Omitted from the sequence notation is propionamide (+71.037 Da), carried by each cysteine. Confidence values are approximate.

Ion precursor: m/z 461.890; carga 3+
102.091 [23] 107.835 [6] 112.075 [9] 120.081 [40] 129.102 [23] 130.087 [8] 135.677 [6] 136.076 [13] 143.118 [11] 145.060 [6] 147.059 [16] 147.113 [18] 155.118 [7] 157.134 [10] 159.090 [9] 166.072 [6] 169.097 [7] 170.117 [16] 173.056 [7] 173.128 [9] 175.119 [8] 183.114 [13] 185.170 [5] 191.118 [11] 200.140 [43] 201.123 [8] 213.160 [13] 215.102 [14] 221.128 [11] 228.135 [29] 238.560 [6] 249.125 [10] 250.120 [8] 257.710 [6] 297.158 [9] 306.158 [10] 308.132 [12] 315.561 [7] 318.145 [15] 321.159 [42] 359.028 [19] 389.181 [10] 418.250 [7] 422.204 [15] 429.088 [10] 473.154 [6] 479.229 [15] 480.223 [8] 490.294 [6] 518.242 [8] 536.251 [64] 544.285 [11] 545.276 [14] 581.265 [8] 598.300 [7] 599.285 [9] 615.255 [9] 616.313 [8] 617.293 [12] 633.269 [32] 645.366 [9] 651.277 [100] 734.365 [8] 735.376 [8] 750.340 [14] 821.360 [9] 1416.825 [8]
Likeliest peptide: NLSTFAVDGGTCK
Estimated confidence: near certain
Alternative assignments: none
PTMs: only the fixed ones
Explained intensity: 59%
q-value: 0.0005
Observed mass: 1382.648 Da
Peak labels: 120.081 is imm F | 129.102 is y1-H2O | 130.087 is y1-NH3 | 145.060 is int(DG-CO) | 147.113 is y1 | 173.056 is int(DG) | 173.128 is int(LS-CO) | 183.114 is int(LS-H2O) | 200.140 is a2 | 201.123 is int(LS) | 215.102 is int(VD) | 221.128 is int(TF-CO) | 228.135 is b2 | 249.125 is int(TF) | 297.158 is b3-H2O | 321.159 is y2 | 422.204 is y3 | 479.229 is y4 | 518.242 is y5-H2O | 536.251 is y5 | 545.276 is b5-H2O | 616.313 is b6-H2O | 617.293 is b6-NH3 | 633.269 is y6-H2O | 651.277 is y6 | 750.340 is y7

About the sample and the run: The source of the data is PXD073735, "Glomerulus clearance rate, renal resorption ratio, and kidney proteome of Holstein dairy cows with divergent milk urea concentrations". The biological source of the sample is Bos taurus. Digestion of the proteins employed trypsin. What were the spectra measured on? Q Exactive HF.